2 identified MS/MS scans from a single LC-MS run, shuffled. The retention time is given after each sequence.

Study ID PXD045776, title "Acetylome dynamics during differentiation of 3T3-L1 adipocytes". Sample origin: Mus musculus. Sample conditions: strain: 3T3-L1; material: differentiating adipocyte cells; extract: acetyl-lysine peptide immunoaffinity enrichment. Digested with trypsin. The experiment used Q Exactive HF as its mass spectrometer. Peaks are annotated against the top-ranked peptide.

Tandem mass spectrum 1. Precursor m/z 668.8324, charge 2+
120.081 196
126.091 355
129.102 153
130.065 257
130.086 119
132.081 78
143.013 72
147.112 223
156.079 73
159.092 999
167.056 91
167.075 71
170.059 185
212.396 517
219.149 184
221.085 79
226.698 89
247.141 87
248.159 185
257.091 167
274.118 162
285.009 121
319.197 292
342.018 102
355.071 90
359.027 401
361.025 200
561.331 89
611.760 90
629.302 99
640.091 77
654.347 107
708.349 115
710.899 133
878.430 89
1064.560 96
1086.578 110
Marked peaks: 126.091 imm. K(ac)-NH3; 129.102 y1-H2O; 130.086 y1-NH3; 147.112 y1; 159.092 imm. W; 248.159 y2; 274.118 b2; 319.197 y3; 629.302 b5; 1086.578 y10-CH4SO
Candidates:
- WSNAK[+42.0106]M[+15.9949]EIATK 0.99
tR = 39.7 min

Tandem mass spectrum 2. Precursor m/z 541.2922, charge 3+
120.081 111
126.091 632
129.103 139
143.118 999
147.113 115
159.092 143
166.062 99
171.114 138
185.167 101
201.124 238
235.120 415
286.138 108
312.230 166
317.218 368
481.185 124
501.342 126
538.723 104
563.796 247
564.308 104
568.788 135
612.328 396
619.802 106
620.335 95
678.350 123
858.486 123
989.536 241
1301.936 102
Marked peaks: 126.091 imm. K(ac)-NH3; 129.103 y1-H2O; 143.118 a2; 147.113 y1; 171.114 b2; 235.120 internal PH; 286.138 b3; 317.218 y2; 481.185 internal PHMD; 501.342 y4; 563.796 y9(2+); 612.328 y10(2+); 858.486 y7; 989.536 y8
Candidates:
- AVDIPHMDIEALK[+42.0106]K 0.99
tR = 77.2 min